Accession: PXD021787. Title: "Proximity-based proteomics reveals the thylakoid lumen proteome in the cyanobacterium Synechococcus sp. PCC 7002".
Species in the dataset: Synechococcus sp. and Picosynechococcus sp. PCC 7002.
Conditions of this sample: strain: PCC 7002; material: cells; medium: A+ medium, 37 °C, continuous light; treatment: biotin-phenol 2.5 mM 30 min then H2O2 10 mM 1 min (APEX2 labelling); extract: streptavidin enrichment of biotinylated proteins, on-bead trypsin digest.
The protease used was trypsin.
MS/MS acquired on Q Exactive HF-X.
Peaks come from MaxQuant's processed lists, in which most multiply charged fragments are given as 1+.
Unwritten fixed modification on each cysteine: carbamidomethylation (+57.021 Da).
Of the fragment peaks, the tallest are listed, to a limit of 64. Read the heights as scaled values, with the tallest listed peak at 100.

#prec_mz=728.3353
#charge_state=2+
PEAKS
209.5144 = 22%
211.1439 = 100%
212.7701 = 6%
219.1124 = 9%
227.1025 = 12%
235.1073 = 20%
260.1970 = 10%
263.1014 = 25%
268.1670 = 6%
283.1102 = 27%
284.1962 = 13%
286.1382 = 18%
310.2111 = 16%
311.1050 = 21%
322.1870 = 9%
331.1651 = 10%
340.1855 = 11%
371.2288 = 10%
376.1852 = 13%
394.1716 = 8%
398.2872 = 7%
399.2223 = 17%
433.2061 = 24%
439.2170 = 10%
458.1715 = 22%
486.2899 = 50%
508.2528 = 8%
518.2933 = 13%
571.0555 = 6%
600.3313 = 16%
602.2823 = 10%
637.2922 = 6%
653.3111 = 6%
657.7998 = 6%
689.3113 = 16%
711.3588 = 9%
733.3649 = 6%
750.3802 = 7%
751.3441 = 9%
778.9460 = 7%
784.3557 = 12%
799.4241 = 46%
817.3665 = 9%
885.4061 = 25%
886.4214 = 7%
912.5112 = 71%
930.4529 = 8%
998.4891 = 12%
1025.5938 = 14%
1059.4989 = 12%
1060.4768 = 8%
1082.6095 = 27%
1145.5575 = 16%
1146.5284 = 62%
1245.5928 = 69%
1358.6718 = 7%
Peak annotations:
283.1102 a2
311.1050 b2
322.1870 y2
394.1716 b3-CH4SO
458.1715 b3
508.2528 y4
637.2922 y5
784.3557 y6
885.4061 y7
998.4891 y8
1145.5575 y9
Hits: {"M(ox)YFLTFEGEFR": 0.99}
Molecular formula: C69H94N14O19S
Calculated monoisotopic mass: 1454.6540 Da
Intensity explained: 16%
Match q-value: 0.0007
Source protein: NAD(P)H-quinone oxidoreductase chain 5 (ndhF, P31971)
Observed mass: 1454.656 Da